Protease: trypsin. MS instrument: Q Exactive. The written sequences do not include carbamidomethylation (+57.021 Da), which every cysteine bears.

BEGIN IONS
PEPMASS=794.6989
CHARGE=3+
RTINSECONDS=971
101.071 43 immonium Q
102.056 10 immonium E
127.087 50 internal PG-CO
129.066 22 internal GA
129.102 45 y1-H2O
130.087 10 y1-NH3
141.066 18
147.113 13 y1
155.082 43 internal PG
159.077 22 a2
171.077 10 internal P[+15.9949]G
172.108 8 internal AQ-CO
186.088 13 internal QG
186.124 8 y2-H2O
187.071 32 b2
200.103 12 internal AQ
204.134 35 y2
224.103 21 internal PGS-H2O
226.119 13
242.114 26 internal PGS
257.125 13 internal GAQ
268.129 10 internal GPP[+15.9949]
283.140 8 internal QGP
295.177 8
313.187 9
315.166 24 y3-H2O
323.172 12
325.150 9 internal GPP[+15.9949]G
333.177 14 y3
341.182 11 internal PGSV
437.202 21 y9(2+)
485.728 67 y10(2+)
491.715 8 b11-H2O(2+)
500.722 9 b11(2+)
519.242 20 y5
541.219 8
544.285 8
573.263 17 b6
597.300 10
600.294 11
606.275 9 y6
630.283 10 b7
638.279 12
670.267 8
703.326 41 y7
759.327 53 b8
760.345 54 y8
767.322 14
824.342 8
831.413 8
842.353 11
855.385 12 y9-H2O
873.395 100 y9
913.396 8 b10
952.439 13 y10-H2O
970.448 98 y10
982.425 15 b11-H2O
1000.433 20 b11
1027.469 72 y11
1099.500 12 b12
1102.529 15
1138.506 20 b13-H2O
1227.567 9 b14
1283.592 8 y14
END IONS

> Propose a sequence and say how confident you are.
{"GESGNKGEPGSVGAQGPP[+15.9949]GPSGEEGK": "probable, 90%"}

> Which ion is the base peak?
The annotation at m/z 873.395 is y9, which stands for the last 9 residues (PGPSGEEGK), charge 1+.